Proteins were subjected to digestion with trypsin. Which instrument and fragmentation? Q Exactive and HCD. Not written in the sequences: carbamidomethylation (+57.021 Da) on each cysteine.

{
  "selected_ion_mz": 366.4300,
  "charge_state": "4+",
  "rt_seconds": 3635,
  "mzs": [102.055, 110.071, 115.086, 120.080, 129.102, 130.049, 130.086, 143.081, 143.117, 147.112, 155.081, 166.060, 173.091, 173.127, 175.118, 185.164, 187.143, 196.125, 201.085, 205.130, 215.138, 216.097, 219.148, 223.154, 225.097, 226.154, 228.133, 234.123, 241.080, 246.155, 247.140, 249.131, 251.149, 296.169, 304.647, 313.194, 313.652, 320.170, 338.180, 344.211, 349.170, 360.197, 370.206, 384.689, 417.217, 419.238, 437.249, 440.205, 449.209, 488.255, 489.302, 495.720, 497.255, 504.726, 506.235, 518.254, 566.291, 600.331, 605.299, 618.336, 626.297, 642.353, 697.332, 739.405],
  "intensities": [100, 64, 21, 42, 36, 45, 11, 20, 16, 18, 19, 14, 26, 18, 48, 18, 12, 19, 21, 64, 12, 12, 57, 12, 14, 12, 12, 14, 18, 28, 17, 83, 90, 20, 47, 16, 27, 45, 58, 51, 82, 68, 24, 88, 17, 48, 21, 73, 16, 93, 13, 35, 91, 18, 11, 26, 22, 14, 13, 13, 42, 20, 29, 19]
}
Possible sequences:
1. LHSVEEAAEHNAR [0.99]
PTMs: none | Chemical formula: C60H95N21O22 | Precursor error: -3.5 ppm | Bonds covered: 11 of 12 | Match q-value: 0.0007 | Peptide ends: one end was not made by the enzyme
Fragment annotation:
* 175.12 = y1+
* 246.16 = y2+
* 360.20 = y3+
* 497.26 = y4+
* 249.13 = y4++
* 626.30 = y5+
* 313.65 = y5++
* 697.33 = y6+
* 349.17 = y6++
* 384.69 = y7++
* 449.21 = y8++
* 251.15 = b2+
* 338.18 = b3+
* 437.25 = b4+
* 566.29 = b5+
* 304.65 = y5-H2O++
* 440.21 = y8-H2O++
* 504.73 = y9-H2O++
* 320.17 = b3-H2O+
* 419.24 = b4-H2O+
* 223.15 = a2+
* 115.09 = int AA-CO
* 143.08 = int AA
* 173.09 = int EA-CO
* 201.09 = int EA
* 225.10 = int HS
* 102.06 = imm(E)
* 110.07 = imm(H)